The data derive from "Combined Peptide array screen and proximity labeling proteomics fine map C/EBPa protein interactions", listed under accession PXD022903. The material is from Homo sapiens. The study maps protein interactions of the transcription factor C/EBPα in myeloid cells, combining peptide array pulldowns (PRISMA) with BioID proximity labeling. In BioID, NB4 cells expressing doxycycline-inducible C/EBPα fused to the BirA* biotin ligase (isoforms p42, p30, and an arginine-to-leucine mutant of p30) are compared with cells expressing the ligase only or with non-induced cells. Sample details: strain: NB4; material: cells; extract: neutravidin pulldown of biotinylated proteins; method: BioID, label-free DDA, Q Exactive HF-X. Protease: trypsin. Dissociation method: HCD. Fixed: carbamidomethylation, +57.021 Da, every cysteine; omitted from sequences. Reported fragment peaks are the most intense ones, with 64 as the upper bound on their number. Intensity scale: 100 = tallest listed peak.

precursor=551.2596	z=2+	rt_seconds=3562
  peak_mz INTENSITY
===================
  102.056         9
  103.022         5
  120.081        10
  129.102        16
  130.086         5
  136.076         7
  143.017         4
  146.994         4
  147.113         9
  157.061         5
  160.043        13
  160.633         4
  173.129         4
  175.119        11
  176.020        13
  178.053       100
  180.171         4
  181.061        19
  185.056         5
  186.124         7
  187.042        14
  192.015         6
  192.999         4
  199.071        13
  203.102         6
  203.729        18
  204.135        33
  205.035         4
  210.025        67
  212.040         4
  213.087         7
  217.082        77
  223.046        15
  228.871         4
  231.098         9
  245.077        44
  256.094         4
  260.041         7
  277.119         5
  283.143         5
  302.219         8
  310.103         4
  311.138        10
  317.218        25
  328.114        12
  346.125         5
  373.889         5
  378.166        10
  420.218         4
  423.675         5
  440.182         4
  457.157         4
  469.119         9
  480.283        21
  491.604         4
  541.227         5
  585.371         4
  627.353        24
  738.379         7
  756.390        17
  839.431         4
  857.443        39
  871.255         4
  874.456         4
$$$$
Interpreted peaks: {"217.082": "a2", "245.077": "b2", "857.443": "y7", "204.135": "y2", "317.218": "y3", "627.353": "y5", "480.283": "y4", "756.390": "y6", "129.102": "y1-H2O", "328.114": "b3-H2O", "120.081": "imm. F", "378.166": "int. TEF", "311.138": "int. FY", "231.098": "int. ET", "102.056": "imm. E", "147.113": "y1", "186.124": "y2-H2O", "738.379": "y6-H2O", "213.087": "int. ET-H2O", "136.076": "imm. Y", "203.102": "int. ET-CO", "277.119": "int. EF", "283.143": "int. FY-CO", "346.125": "b3", "541.227": "int. TEFY", "130.086": "y1-NH3", "457.157": "b4-H2O", "440.182": "int. EFY", "420.218": "y7-H2O++", "839.431": "y7-H2O"}
Proposed peptide: DETEFYLGK, 0.99
Modified residues: none
Chemical formula: C50H72N10O18
Precursor mass error: +1.9 ppm
Bonds covered: 7 of 8
Protein match: Large ribosomal subunit protein eL33 (RPL35A, P18077)
Measured neutral mass: 1100.505 Da
Stretches of unproven order: D1-E2